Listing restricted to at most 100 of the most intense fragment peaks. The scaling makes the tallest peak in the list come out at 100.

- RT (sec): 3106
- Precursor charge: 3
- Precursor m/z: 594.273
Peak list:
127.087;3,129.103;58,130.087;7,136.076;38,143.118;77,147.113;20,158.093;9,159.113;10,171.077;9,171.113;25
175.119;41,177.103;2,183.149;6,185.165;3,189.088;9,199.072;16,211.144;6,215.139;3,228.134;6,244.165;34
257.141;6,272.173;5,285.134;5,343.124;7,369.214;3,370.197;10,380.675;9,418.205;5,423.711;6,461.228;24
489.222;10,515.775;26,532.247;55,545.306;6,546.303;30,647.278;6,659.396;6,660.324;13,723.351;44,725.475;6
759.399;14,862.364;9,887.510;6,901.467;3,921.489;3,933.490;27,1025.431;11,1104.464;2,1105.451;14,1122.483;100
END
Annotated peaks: 175.119 (y(1)) | 418.205 (y(4)) | 532.247 (y(6)) | 647.278 (y(7)) | 862.364 (y(9)) | 1025.431 (y(10)) | 1122.483 (y(11)) | 171.113 (b(2)) | 228.134 (b(3)) | 158.093 (y(1)-NH3) | 1104.464 (y(11)-H2O) | 1105.451 (y(11)-NH3) | 143.118 (a(2)) | 257.141 (int FH-CO) | 285.134 (int FH) | 489.222 (int GFFH) | 136.076 (immonium Y)
Best match: AVGFFHPYTNDGGGGER [near certain, 99%]
Mods: none; Theoretical neutral mass: 1779.7965 Da; Explained intensity: 49%; Bonds covered: 9 of 16; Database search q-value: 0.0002

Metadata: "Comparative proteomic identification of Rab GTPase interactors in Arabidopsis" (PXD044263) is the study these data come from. The analysed material came from Arabidopsis thaliana. The sample: strain: Col-0; material: roots; treatment: naphthyl acetic acid; dose: 5 µM; time: 3 days after treatment (17 days growth); medium: 0.3x Murashige and Skoog, 1% sucrose, liquid; extract: anti-GFP co-immunoprecipitation of crosslinked microsomes. The digesting enzyme was trypsin. Instrument = Q Exactive.